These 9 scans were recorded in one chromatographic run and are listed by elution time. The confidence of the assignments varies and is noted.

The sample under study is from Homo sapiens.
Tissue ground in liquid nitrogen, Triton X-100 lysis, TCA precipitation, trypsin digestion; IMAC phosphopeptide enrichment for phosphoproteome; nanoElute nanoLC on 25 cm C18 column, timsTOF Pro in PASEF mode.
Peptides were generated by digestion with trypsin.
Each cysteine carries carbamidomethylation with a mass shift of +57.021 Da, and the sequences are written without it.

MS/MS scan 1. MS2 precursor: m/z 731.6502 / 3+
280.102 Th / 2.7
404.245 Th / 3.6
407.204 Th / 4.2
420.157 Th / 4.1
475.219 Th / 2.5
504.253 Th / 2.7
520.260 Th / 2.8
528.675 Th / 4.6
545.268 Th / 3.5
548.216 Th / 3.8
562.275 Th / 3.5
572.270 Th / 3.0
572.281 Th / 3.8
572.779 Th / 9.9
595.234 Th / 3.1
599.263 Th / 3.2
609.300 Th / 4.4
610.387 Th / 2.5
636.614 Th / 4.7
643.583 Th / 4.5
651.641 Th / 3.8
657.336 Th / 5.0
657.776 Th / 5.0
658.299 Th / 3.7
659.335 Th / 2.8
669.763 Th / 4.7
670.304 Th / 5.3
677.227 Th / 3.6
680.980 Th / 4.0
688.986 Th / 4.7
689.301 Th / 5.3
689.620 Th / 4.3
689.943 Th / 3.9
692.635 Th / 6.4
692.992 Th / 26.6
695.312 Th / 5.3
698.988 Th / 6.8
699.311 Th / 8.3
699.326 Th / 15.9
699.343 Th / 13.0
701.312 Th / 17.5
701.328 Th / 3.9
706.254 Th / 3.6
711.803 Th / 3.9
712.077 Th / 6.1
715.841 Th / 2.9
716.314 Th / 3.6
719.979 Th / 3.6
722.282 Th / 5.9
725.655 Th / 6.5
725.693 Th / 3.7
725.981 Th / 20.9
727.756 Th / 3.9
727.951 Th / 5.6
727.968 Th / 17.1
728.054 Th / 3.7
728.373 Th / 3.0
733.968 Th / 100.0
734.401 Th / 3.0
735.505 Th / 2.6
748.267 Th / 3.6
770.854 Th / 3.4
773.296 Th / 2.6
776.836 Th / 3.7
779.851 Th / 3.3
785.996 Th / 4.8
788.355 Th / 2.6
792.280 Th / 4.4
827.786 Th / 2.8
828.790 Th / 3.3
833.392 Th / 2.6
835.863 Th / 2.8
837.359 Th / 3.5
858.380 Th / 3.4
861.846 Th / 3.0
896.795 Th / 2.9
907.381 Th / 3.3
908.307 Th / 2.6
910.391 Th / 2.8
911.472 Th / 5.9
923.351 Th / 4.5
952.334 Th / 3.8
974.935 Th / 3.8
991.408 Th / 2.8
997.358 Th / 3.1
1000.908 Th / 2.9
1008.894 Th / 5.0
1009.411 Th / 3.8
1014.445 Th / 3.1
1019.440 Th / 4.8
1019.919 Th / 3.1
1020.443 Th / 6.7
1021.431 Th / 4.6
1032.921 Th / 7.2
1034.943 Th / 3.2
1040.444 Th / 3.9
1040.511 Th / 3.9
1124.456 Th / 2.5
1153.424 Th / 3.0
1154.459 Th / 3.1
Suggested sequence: KPLSLAGDEETECQSS[+79.9663]PKH [more likely than not]
Fragment assignments: 548.216 y4, 562.275 b11-18(2+), 610.387 b6, 698.988 p-98(3+), 699.326 p-98(3+) iso1, 706.254 y11(2+), 725.655 p-18(3+), 725.981 p-17(3+), 770.854 b14-18(2+), 779.851 b14(2+), 792.280 y13(2+), 827.786 y14(2+), 911.472 b9, 923.351 y7, 1019.440 b18(2+), 1032.921 y18(2+), 1040.511 b10, 1153.424 y9

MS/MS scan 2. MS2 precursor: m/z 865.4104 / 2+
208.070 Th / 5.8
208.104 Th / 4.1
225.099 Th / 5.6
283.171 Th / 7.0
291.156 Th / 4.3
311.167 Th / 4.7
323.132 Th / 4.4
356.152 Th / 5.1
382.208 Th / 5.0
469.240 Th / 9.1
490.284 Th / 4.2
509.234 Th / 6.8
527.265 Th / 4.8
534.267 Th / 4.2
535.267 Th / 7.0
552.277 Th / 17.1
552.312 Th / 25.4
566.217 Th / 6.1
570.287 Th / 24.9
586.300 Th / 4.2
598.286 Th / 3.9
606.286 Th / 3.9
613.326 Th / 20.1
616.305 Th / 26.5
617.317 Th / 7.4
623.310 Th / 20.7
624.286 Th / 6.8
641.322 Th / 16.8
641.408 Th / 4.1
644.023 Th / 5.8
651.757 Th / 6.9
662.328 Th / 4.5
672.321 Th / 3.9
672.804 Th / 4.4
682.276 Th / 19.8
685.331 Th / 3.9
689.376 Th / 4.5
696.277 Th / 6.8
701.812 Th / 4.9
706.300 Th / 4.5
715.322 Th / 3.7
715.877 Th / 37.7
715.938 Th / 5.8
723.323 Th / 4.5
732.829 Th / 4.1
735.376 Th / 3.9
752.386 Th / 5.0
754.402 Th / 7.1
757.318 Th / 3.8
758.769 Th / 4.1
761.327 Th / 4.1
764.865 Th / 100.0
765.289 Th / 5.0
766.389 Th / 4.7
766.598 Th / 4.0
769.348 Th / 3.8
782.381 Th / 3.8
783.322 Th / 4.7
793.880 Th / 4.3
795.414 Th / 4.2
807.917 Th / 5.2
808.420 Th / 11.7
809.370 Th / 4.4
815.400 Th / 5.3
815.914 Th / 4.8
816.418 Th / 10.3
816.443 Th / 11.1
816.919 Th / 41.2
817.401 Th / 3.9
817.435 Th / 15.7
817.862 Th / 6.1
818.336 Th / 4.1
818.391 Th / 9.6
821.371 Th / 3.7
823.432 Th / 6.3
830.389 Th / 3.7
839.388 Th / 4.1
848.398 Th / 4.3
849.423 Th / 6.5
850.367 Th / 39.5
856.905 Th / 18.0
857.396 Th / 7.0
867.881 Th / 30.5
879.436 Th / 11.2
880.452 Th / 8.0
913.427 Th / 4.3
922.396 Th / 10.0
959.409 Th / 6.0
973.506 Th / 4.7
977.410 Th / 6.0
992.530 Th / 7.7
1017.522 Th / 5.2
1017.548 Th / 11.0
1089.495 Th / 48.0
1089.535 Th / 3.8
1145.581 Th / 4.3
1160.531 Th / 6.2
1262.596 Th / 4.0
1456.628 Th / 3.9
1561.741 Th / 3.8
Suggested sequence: APVNSTAPAAPAPSSS[+79.9663]PK [more likely than not]; alternatively APVNSTAPAAPAPSS[+79.9663]SPK [less likely]; alternatively APVNSTAPAAPAPS[+79.9663]SSPK [less likely]
Localization is not certain.
Protein: Zinc finger protein 592 (ZNF592, Q92610)
Fragment assignments, assuming the first: 382.208 b4, 469.240 b5, 552.277 b6-18, 570.287 b6, 613.326 a7, 623.310 b7-18, 641.322 b7, 682.276 y6, 723.323 y15-17(2+), 752.386 y8-98, 816.418 p-98(2+), 821.371 y17-17(2+), 823.432 y9-98, 850.367 y8, 856.905 p-17(2+), 880.452 b10, 1089.495 y11, 1145.581 b13, 1160.531 y12

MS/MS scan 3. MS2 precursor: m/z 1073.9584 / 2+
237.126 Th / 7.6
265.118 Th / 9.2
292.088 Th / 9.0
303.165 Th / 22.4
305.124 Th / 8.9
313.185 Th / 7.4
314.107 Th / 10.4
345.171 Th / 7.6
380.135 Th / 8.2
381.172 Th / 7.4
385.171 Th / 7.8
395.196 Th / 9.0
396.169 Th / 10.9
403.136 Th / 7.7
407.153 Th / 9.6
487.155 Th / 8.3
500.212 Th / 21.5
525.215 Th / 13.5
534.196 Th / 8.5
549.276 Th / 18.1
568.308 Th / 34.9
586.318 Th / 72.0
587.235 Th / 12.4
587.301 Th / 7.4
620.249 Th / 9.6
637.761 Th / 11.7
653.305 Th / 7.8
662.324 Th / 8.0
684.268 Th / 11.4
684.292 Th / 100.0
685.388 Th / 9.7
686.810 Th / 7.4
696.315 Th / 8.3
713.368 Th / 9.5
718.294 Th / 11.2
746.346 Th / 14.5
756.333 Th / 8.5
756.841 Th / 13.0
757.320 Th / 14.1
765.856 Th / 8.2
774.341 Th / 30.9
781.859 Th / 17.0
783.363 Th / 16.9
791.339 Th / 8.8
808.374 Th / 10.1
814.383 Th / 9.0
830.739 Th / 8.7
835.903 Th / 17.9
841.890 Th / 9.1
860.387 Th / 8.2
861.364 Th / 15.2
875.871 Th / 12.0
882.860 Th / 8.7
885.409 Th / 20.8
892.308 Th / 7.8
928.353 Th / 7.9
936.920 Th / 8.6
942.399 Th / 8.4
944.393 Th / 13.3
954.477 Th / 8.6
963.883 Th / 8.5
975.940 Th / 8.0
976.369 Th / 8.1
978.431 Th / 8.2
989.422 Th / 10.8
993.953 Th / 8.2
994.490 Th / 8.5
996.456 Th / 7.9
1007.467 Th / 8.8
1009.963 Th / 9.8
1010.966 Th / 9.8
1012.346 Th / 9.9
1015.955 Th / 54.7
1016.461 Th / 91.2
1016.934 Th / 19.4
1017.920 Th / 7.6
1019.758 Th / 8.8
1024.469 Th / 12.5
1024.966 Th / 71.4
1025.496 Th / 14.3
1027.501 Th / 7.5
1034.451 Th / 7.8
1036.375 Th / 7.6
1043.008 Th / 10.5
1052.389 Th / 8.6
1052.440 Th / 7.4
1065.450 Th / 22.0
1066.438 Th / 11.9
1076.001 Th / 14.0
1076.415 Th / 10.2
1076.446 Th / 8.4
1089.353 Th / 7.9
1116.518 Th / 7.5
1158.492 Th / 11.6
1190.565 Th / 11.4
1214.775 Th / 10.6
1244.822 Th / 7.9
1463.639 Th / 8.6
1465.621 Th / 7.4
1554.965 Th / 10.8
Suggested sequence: TYDSGIHSGANTCVPSVSS[+79.9663]K [highly likely]; alternatively TYDSGIHSGANTCVPSVS[+79.9663]SK [less likely]
Localization is not certain.
Calculated mass: 2145.9038 Da; Error: -0.7 ppm; Matched intensity: 34%; Bonds covered: 9 of 19; Protein: Junction plakoglobin (JUP, P14923); Order not fixed by the main ion series: T1-Y2, D3-H7, G9-A10, N11-C13, V17-S18, S19-K20
Fragment assignments, assuming the first: 237.126 a2, 265.118 b2, 303.165 y3-98, 314.107 y2, 500.212 y4, 586.318 y6-98, 587.235 y5, 684.292 y6, 685.388 y7-98, 746.346 a7, 756.333 b7-18, 774.341 b7, 783.363 y7, 861.364 b8, 875.871 y17-17(2+), 989.422 b10, 1024.966 p-98(2+), 1065.450 p-17(2+), 1158.492 y10, 1463.639 b14

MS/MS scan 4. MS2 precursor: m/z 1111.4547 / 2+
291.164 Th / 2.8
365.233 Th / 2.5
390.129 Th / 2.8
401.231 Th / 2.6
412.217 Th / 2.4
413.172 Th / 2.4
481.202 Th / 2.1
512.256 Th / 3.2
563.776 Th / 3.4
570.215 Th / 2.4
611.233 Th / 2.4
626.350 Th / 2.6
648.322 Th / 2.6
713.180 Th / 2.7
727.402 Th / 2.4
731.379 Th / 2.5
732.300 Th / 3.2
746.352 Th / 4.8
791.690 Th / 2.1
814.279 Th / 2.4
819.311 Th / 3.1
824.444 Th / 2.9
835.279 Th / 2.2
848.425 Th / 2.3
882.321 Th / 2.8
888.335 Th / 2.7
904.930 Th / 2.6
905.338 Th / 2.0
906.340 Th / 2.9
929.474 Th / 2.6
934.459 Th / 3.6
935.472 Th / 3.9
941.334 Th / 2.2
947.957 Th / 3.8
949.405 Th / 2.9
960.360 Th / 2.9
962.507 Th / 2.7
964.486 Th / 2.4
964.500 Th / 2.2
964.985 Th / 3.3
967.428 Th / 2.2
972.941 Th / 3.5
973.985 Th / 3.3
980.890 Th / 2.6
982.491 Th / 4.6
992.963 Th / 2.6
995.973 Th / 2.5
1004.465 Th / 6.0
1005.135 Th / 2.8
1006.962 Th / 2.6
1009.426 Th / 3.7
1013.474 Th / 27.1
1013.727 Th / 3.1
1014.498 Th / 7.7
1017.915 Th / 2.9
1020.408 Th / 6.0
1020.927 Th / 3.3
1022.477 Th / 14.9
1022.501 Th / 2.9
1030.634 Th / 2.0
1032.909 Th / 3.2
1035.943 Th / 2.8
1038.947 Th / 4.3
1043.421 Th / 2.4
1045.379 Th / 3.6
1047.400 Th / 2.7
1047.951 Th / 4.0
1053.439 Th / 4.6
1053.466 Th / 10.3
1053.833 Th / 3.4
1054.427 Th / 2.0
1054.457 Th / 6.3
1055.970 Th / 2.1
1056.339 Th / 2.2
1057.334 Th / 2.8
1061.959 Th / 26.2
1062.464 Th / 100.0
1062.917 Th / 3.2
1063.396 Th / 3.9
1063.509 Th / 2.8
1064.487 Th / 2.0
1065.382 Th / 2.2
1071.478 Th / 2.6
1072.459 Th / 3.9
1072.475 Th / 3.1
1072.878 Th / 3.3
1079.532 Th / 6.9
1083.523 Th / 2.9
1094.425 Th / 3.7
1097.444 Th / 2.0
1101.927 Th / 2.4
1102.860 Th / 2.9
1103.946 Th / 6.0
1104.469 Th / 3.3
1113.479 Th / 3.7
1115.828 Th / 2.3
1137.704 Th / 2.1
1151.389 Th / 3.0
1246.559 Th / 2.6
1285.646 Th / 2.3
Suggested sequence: LMRS[+79.9663]RT[+79.9663]AS[+79.9663]GSSVTSLDGTR [more likely than not]
Fragment assignments: 401.231 b3, 626.350 b5-98, 648.322 y6, 819.311 y15-17(2+), 848.425 y8, 905.338 b6, 935.472 y9, 980.890 y17-17(2+), 1022.501 y10, 1045.379 b8-98, 1062.464 p-98(2+), 1079.532 y11

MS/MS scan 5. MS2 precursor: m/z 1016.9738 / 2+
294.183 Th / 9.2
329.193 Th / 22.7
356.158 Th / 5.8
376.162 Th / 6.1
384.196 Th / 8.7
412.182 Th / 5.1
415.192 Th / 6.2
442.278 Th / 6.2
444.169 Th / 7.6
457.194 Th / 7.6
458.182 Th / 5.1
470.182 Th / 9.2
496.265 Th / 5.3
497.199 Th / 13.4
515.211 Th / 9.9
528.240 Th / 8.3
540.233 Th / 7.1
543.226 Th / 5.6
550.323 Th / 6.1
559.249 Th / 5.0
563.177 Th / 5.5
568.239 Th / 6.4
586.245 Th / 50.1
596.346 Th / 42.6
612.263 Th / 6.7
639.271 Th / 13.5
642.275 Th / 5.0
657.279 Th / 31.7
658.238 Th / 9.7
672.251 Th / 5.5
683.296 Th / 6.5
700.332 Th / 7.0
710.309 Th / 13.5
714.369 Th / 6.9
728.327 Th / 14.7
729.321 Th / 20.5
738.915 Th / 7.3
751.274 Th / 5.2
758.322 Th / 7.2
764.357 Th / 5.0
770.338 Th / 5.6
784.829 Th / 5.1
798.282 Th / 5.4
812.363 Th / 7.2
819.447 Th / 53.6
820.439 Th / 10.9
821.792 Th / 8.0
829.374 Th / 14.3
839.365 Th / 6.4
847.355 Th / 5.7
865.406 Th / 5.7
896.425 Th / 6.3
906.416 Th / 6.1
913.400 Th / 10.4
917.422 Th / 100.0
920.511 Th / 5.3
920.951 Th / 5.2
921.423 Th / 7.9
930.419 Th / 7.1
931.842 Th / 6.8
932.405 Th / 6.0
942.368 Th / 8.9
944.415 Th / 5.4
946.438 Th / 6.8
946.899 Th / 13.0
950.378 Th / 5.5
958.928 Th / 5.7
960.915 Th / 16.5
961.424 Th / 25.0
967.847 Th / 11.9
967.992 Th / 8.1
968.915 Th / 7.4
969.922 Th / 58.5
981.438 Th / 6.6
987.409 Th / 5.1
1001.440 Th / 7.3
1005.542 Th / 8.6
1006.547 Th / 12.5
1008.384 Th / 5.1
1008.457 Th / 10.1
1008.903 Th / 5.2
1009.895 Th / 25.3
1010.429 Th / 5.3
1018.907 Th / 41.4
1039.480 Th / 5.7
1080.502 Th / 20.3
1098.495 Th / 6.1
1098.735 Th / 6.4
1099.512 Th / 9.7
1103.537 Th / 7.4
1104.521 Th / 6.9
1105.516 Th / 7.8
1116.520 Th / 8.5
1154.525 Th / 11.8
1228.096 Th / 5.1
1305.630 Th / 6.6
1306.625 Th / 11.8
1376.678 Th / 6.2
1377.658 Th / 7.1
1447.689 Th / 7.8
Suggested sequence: AAGGEEAAATTSVPGS[+79.9663]PGLPGR [almost certain]
Calculated mass: 2031.9263 Da; Error: +3.3 ppm; Matched intensity: 42%; Bonds covered: 11 of 21; Protein: Leucine-rich repeat and calponin homology domain-containing protein 4 (LRCH4, O75427); Order not fixed by the main ion series: A2-E6, S12-V13, P14-S16, P17-G18, P20-R22
Fragment assignments: 329.193 y3, 442.278 y4, 497.199 b6-18, 515.211 b6, 568.239 b7-18, 586.245 b7, 596.346 y6, 639.271 b8-18, 657.279 b8, 700.332 a9, 710.309 b9-18, 728.327 b9, 819.447 y9-98, 829.374 b10, 917.422 y9, 930.419 b11, 967.992 p-98(2+), 981.438 y21(2+), 1005.542 y11-98, 1008.457 p-17(2+), 1098.495 b13-18, 1103.537 y11, 1116.520 b13, 1305.630 y13, 1376.678 y14, 1447.689 y15

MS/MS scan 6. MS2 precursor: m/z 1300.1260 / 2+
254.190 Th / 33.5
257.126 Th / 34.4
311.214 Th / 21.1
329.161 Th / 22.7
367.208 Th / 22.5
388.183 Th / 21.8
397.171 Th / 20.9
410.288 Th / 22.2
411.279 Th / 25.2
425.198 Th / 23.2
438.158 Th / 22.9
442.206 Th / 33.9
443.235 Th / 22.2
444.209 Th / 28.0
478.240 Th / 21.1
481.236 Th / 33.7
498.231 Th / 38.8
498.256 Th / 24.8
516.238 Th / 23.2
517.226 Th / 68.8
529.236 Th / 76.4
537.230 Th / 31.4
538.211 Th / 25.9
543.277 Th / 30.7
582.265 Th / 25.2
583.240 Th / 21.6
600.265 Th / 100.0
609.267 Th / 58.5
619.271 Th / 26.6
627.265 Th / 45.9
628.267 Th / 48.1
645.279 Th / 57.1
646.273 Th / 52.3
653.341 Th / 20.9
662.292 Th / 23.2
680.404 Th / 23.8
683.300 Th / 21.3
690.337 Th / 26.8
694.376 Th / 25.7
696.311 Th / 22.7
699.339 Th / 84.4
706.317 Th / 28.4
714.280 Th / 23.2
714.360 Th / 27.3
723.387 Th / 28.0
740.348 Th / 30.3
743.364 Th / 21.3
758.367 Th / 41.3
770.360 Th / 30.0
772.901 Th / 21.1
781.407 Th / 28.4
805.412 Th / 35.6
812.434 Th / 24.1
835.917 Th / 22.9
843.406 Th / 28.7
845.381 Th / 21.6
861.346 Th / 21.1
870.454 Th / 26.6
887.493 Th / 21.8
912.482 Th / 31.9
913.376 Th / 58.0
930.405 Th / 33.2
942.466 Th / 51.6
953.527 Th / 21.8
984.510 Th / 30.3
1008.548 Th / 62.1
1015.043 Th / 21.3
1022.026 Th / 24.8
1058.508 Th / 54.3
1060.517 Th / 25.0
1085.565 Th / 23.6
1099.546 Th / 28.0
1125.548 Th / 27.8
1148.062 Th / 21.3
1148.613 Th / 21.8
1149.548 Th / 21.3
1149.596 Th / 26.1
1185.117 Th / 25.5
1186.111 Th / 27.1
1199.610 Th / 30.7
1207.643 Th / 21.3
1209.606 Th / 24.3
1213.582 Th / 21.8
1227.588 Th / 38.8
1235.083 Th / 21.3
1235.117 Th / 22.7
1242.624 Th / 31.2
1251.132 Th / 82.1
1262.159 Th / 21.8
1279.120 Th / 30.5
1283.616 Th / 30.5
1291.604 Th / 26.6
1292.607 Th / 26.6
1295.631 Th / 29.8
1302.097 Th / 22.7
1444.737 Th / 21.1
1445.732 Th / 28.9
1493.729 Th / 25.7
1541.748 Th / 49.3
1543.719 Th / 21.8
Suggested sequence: STAQQELDGKPAS[+79.9663]PTPVIVASHTAN [more likely than not]; alternatively STAQQELDGKPASPT[+79.9663]PVIVASHTAN [less likely]
Localization is not certain.
Protein: Coatomer subunit beta' (COPB2, P35606)
Fragment assignments, assuming the first: 388.183 b4, 442.206 y4, 498.231 b5-18, 516.238 b5, 529.236 y5, 582.265 y6-18, 583.240 y6-17, 600.265 y6, 627.265 b6-18, 628.267 b6-17, 645.279 b6, 699.339 y7, 740.348 b7-18, 758.367 b7, 812.434 y8, 913.376 b9-17, 930.405 b9, 1008.548 y10, 1058.508 b10, 1148.062 b22(2+), 1149.596 b23-98(2+), 1185.117 b24-98(2+), 1207.643 y24-98(2+), 1251.132 p-98(2+), 1291.604 p-17(2+), 1295.631 b13-98, 1493.729 b15-98, 1541.748 y15

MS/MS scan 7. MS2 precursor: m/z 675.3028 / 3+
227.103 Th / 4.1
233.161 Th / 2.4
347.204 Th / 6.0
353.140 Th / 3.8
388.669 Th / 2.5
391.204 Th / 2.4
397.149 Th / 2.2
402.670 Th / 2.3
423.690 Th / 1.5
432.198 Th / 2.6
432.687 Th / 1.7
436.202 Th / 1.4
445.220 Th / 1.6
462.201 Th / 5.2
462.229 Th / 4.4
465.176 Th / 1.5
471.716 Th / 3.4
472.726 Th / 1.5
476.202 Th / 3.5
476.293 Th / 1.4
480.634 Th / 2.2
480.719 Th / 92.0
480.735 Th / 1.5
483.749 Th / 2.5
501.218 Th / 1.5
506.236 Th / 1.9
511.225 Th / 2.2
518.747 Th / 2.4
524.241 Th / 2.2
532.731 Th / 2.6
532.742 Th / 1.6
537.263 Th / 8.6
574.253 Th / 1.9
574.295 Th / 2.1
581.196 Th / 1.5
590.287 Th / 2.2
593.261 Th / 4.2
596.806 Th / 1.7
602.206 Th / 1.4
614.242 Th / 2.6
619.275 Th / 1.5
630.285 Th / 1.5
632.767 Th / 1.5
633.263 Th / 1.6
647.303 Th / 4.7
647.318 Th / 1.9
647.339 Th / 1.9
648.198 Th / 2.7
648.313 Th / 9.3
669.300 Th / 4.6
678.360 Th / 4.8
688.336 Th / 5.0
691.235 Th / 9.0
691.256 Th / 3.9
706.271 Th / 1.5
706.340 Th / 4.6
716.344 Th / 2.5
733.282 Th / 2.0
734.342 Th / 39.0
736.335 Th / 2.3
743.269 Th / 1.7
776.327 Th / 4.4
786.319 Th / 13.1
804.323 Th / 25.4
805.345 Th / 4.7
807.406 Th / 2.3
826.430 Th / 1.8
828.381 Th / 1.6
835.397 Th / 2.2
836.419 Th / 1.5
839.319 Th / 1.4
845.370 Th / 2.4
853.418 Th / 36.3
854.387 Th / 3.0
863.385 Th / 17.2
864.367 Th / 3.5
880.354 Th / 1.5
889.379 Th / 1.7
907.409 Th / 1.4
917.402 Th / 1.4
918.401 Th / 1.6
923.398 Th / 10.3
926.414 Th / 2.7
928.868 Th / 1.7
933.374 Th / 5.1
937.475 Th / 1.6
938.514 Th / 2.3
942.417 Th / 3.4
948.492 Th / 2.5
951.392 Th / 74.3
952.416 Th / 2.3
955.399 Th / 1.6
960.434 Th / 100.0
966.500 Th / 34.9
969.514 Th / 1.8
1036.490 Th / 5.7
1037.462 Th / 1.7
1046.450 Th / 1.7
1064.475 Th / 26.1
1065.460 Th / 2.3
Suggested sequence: ALS[+79.9663]HDSIFIPESGQDATR [more likely than not]; alternatively ALSHDS[+79.9663]IFIPESGQDATR [less likely]
Localization is not certain.
Protein: CRACD-like protein (CRACDL, Q6NV74)
Fragment assignments, assuming the first: 227.103 int(PE), 347.204 y3, 391.204 b4-98, 402.670 b7(2+), 423.690 y8-17(2+), 432.198 y8(2+), 462.229 y4, 471.716 y9-18(2+), 476.202 b8(2+), 480.719 y9(2+), 483.749 b9-98(2+), 506.236 b5-98, 532.742 b9(2+), 537.263 y10(2+), 590.287 y5, 593.261 b6-98, 596.806 b11-98(2+), 614.242 int(PESGQD), 630.285 y6-17, 647.303 y6, 669.300 p-18(3+), 691.235 b6, 706.340 b7-98, 734.342 y7, 776.327 a7, 786.319 b7-18, 804.323 b7, 828.381 y15-17(2+), 845.370 y8-18, 853.418 b8-98, 863.385 y8, 923.398 a8, 933.374 b8-18, 942.417 y9-18, 951.392 b8, 960.434 y9, 966.500 b9-98, 1036.490 a9, 1046.450 b9-18, 1064.475 b9

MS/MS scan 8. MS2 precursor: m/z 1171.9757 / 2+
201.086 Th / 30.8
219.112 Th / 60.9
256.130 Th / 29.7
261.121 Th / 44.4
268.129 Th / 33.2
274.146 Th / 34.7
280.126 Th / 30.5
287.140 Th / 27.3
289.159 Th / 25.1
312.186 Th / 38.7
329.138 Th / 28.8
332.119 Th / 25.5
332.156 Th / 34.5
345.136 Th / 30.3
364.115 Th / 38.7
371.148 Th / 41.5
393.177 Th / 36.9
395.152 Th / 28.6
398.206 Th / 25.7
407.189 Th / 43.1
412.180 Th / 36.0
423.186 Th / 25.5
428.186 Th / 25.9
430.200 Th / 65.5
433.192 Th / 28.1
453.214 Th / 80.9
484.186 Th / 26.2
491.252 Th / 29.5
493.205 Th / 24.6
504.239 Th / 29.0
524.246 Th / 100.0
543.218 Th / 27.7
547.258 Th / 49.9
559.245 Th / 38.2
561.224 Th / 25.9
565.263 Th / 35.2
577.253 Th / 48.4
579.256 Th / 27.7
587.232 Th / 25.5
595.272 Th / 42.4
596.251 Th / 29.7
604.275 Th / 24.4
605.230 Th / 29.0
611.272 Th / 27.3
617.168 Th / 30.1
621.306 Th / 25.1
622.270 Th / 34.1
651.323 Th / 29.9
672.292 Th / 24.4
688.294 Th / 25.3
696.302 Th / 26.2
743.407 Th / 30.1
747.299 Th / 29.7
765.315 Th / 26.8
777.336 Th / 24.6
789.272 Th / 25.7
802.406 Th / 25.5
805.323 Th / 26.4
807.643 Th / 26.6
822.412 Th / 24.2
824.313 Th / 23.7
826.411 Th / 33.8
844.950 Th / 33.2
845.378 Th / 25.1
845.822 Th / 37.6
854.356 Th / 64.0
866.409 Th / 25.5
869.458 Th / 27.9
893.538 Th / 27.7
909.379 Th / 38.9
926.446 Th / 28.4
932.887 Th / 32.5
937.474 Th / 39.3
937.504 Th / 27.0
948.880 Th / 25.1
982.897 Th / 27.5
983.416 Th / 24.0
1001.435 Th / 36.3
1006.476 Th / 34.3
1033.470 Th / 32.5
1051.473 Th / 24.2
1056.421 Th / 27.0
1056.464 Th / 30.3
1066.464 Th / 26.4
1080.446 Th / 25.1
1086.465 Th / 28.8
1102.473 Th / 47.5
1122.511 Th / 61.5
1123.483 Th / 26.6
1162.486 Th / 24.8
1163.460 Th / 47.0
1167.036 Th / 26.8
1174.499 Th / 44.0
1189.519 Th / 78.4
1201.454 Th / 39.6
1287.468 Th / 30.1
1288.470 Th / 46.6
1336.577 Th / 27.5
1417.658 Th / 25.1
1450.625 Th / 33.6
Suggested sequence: TTASSFAENFSTSS[+79.9663]SSFAYDR [about even]; alternatively TTASSFAENFSTS[+79.9663]SSSFAYDR [less likely]
Localization is not certain.
Protein: CKLF-like MARVEL transmembrane domain-containing protein 8 (CMTM8, Q8IZV2)
Fragment assignments, assuming the first: 256.130 b3-18, 393.177 int(ASSF), 423.186 int(FSTS), 453.214 y3, 524.246 y4, 595.272 b6, 777.336 b8-18, 845.378 y7, 982.897 y17-18(2+), 1001.435 y9-98, 1056.464 b10, 1102.473 y10-98, 1163.460 p-17(2+), 1189.519 y11-98, 1336.577 y12-98, 1450.625 y13-98

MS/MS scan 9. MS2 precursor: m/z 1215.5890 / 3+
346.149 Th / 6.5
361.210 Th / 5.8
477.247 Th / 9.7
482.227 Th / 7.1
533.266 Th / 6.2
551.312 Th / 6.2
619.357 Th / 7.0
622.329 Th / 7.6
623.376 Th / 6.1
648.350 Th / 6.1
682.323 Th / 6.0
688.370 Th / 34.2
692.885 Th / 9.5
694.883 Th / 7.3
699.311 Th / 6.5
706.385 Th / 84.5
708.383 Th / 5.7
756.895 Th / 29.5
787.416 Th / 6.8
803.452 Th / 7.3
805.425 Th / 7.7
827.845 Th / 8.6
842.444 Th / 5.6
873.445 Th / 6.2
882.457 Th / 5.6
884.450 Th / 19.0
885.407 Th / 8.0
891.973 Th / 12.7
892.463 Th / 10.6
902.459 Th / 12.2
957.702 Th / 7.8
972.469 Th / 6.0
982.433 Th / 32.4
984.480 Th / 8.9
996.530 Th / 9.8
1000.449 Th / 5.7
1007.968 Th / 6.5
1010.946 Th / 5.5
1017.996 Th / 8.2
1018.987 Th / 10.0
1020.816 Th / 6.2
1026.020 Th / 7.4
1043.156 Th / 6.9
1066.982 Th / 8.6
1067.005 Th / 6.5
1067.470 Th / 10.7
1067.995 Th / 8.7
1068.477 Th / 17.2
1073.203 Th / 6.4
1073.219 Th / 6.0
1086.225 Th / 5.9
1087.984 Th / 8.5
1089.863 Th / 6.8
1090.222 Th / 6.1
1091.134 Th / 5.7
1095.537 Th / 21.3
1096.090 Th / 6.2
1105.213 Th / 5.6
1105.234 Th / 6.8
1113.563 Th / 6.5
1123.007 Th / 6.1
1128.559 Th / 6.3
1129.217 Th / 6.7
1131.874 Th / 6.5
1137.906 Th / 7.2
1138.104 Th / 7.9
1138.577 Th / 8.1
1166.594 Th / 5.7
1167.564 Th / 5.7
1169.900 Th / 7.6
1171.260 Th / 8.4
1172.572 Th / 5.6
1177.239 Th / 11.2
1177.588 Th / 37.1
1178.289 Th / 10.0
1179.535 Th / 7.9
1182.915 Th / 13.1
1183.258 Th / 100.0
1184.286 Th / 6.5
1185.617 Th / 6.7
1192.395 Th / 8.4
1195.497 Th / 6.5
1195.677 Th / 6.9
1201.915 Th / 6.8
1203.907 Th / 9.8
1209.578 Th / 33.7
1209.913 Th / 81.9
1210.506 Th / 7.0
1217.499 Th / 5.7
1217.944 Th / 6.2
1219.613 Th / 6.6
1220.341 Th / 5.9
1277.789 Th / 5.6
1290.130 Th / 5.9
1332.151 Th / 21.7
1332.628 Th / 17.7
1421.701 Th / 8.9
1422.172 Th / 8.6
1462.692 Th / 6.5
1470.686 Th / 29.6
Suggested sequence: HPELTKPPPLMAAEPTAPLSHSASSDPADRLS[+79.9663]PF [highly likely]
Calculated mass: 3643.7382 Da; Error: +1.9 ppm; Matched intensity: 37%; Bonds covered: 8 of 33; Protein: TBC1 domain family member 24 (TBC1D24, Q9ULP9); Order not fixed by the main ion series: P2-L4, T5-K6, P7-E14, T16-L19, S20-D26, P27-D29, R30-F34
Fragment assignments: 346.149 b3-18, 477.247 b4, 648.350 b12-17(2+), 688.370 b6-18, 699.311 y5, 706.385 b6, 756.895 b14(2+), 787.416 y7-98, 805.425 b15(2+), 882.457 b17-18(2+), 884.450 y8-98, 982.433 y8, 996.530 b19(2+), 1017.996 y20-98(2+), 1066.982 y20(2+), 1123.007 y21-17(2+), 1169.900 y33(3+), 1182.915 p-98(3+), 1209.578 p-18(3+), 1209.913 p-17(3+), 1332.151 b26(2+)